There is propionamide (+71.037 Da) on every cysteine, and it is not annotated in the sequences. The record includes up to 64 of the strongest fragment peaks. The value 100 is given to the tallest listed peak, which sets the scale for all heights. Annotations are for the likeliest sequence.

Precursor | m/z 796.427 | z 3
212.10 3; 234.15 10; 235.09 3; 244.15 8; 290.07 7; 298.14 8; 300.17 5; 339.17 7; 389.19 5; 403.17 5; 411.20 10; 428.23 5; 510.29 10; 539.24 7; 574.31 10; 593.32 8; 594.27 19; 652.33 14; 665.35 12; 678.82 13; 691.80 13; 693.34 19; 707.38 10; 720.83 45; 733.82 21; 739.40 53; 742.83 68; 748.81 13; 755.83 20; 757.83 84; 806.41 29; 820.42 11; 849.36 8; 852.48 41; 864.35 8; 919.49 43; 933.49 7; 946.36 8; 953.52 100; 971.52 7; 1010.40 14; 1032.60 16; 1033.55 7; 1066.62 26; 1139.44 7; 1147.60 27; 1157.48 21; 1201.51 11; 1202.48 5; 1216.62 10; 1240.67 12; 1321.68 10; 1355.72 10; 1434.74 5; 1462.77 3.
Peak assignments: {"234.15": "y2 +SK", "510.29": "y4 +YL", "739.40": "y6 +QT", "852.48": "y7 +I", "953.52": "y8 +T", "1066.62": "y9 +I", "1240.67": "y10 +C", "594.27": "b6", "693.34": "b7 +V", "806.41": "b8 +L", "919.49": "b9 +L", "1032.60": "b10 +L", "1147.60": "b11 +D", "574.31": "b11++", "1321.68": "b12 +C", "1434.74": "b13 +I", "593.32": "y5-H2O", "652.33": "b12-H2O++"}
Candidate sequences:
  VGADNHVLLLDCITIQTYLSK	0.99
Modified residues: only the fixed ones | Molecular formula: C106H175N27O33S | Backbone bonds with an ion: 12 of 20 | From protein: Glycogen debranching enzyme (agla, A0A8C4DB78) | Protein positions: 128-148 | Species: Dicentrarchus labrax | Observed mass: 2386.259 Da | Order not shown by the fragments: V1-H6, Q16-T17, Y18-L19, S20-K21

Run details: Organism of origin: Dicentrarchus labrax. The study tests how high pressure processing (600 MPa, 25 °C, 5 min) affects the quality and shelf life of European sea bass fillets stored at 2 °C, compared with unprocessed control fillets. Label-free SWATH-MS proteomics was run on pooled myofibrillar and sarcoplasmic protein extracts from control and processed fillets after short-term and long-term storage. The sample: run type: pooled QC. The protease here was trypsin. The mass spectrometer used for acquisition was TripleTOF 5600.